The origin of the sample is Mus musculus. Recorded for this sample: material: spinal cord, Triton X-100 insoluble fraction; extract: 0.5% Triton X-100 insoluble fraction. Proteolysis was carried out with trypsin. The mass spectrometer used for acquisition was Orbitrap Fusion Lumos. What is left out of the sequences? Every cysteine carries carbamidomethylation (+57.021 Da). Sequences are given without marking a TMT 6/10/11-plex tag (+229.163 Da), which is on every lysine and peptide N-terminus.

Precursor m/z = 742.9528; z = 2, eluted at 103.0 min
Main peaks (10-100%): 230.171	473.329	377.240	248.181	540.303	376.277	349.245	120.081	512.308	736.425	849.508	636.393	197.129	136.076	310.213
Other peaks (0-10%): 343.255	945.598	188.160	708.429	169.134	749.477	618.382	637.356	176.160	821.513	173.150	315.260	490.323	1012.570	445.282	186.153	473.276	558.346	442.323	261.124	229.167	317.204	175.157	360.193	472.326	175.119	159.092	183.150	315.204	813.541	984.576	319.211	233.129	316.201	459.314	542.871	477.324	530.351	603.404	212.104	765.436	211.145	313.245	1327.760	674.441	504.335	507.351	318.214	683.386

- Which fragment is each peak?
  376.277  y1
473.329  y2
636.393  y3
749.477  y4
945.598  y6
377.240  b1
540.303  b2
637.356  b3
736.425  b4
849.508  b5
1012.570  b6
618.382  y3-H2O
349.245  a1
512.308  a2
708.429  a4
821.513  a5
984.576  a6
169.134  int. PV-CO
197.129  int. PV
233.129  int. YP-CO
261.124  int. YP
310.213  int. PVL
360.193  int. YPV
473.276  int. YPVL
120.081  immonium F
136.076  immonium Y
230.171  intact tag

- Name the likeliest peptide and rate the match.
  FYPVLYPK [99%]

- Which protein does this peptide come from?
  Rap1 GTPase-activating protein 1 (Rap1gap, A2ALS5), residues 169 to 176.

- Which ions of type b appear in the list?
  b1, b2, b3, b4, b5 and b6.

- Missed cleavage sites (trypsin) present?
  Zero missed sites.

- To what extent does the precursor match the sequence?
  With a calculated m/z of 742.9495, the error comes to +4.4 ppm.